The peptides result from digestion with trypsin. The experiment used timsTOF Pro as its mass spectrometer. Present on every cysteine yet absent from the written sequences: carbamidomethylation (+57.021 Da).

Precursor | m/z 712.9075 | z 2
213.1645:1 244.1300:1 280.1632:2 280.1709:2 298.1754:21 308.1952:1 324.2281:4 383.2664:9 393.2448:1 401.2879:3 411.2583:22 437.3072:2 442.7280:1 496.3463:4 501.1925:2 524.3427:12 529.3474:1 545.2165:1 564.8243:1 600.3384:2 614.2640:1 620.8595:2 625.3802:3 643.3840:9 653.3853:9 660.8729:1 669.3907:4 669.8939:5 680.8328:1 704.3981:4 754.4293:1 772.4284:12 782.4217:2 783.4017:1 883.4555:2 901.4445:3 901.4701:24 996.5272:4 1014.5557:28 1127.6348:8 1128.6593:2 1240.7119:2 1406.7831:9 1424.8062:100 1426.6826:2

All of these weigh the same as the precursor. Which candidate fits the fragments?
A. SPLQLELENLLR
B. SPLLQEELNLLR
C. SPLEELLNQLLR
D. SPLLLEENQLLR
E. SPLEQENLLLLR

(D)
Matched b and y ions stand at 6 for A, 8 for B, 9 for C, 15 for D and 6 for E.

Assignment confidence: 99%
Interpreted peaks:
- 280.1632: b3-H2O
- 298.1754: b3
- 324.2281: int PLL
- 383.2664: a4
- 393.2448: b4-H2O
- 401.2879: y3
- 411.2583: b4
- 437.3072: int PLLL
- 442.7280: y7-NH3²⁺
- 496.3463: a5
- 501.1925: int EENQ
- 524.3427: b5
- 529.3474: y4
- 620.8595: y10²⁺
- 643.3840: y5
- 653.3853: b6
- 660.8729: y11-NH3²⁺
- 669.3907: y11²⁺
- 669.8939: y11²⁺+i
- 704.3981: prec-NH3²⁺
- 754.4293: a7
- 772.4284: y6
- 782.4217: b7
- 883.4555: y7-H2O
- 901.4701: y7
- 1014.5557: y8
- 1127.6348: y9
- 1240.7119: y10
- 1424.8062: prec